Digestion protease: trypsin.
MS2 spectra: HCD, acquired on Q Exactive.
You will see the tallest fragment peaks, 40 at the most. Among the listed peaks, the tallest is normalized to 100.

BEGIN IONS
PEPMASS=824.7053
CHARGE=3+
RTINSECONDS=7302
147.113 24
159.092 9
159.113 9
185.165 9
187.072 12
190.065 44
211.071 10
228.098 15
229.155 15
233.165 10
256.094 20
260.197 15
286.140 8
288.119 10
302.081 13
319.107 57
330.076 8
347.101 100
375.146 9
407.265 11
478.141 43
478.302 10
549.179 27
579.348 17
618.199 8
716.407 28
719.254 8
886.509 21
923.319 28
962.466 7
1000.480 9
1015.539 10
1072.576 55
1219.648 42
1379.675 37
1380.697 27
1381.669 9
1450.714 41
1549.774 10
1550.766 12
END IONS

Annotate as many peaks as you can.
147.11: y1; 260.20: y2; 407.27: y3; 478.30: y4; 579.35: y5; 716.41: y6; 886.51: y8; 1072.58: y10; 1219.65: y11; 1379.68: y12; 1450.71: y13; 1549.77: y14; 962.47: y18++; 347.10: b2; 478.14: b3; 549.18: b4; 923.32: b8; 618.20: b5-H2O; 719.25: b6-H2O; 190.07: a1; 319.11: a2; 187.07: internal GE; 286.14: internal GEV; 288.12: internal TGE; 1550.77: y14 isotope

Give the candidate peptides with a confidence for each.
[Carbamidomethyl]-C[Carbamidomethyl]EMASTGEVAC[Carbamidomethyl]FGEGIHTAFLK (very likely)

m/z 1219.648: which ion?
The peak at m/z 1219.648 comes from y11, that is, the last 11 residues (FGEGIHTAFLK), charge 1+.

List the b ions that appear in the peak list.
b2, b3, b4 and b8.